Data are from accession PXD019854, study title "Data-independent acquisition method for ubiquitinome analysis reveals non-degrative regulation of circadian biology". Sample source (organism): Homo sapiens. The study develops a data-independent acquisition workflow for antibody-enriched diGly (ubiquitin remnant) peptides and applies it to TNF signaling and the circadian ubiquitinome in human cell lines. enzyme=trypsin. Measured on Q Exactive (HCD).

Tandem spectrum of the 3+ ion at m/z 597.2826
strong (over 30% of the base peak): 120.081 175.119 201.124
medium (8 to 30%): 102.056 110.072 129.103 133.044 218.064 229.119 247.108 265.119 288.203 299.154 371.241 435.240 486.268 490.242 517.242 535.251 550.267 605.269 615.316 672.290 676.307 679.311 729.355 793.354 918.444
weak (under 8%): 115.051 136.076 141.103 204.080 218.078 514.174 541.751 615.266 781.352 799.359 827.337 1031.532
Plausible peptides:
1. VEC[Carbamidomethyl]ANNALK[GG]ADWER, confident, 99%
Formula: C74H116N24O26S | Backbone bonds with an ion: 7 of 13 | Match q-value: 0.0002 | Protein: Sorting nexin-7 (SNX7, Q9UNH6) | Residues: 323-336 | Species: Homo sapiens | Observed mass: 1788.826 Da | Order not shown by the fragments: V1-E2, C3-A7, W12-E13
Fragment matches: imm E 102.056; imm C(cam) 133.044; y1 175.119; a2 201.124; b2 229.119; y3 490.242; y4 605.269; y5 676.307; b13-H2O 2+ 799.359; y6 918.444; y7 1031.532